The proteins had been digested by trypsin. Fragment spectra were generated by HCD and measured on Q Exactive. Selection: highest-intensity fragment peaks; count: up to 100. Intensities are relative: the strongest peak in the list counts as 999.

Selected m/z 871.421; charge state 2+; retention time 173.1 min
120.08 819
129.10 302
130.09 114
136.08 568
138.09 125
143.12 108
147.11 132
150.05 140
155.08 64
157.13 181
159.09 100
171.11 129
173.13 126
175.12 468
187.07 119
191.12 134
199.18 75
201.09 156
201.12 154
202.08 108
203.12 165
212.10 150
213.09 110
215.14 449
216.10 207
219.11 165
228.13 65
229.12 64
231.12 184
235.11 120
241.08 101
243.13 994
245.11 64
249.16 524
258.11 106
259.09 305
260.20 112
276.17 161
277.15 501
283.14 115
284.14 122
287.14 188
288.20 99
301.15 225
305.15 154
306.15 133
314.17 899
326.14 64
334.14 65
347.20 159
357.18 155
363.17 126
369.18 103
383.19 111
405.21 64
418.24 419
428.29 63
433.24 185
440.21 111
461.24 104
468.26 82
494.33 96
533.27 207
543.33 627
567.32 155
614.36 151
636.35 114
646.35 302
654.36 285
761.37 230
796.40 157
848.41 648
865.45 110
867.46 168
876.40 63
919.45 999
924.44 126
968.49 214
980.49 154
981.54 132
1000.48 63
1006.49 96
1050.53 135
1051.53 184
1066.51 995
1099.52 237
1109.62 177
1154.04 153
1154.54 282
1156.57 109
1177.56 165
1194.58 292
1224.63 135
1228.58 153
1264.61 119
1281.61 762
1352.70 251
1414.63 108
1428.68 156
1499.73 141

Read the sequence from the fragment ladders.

The neutral mass of the precursor (m/z 871.421, 2+) is 1740.827 Da.

y ladder (C-terminus first), start = water + proton (19.018):
y1 175.12: +156.10 = R
y2 276.17: +101.05 = T
y3 347.20: +71.03 = A
y4 418.24: +71.04 = A
y5 533.27: +115.03 = D
y6 646.35: +113.08 = L/I
y7 761.37: +115.02 = D
y8 848.41: +87.04 = S
y9 919.45: +71.04 = A
y10 1066.51: +147.06 = F
y11 1194.58: +128.07 = Q
y12 1281.61: +87.03 = S
y13 1428.68: +147.07 = F
y14 1499.73: +71.05 = A
From the last y ion to the intact peptide (MH+): 242.10 = a gap that fits N + Q (order open)

Take a proton (1.007) as the start and read the b series from the N-terminus:
b2 243.13: +242.12 = a gap that fits E + L/I, or K + N (order open)
b3 314.17: +71.04 = A
b4 461.24: +147.07 = F

These singly charged ions give only part of the sequence: <242.12>AFSQFASDLDAATR. I and L are not distinguished.

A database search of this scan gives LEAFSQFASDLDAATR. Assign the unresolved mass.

The gap of 242.12 is LE, calculated 242.127.
The peptide's calculated mass is 1740.832 Da.

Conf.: almost certain
Assigned peaks:
F immonium	120.08
y1	175.12
int DA	187.07
int AF-CO	191.12
int EA	201.09
int DL-CO	201.12
a2	215.14
int SQ	216.10
int AF	219.11
int DL	229.12
int FS	235.11
b2	243.13
int DAA	258.11
y2	276.17
int AFS	306.15
b3	314.17
y3	347.20
int FSQ	363.17
y4	418.24
a4	433.24
b4	461.24
y5	533.27
y6	646.35
y7	761.37
y8	848.41
y9	919.45
y10	1066.51
y11-NH3	1177.56
y11	1194.58
y12	1281.61
y13	1428.68
y14	1499.73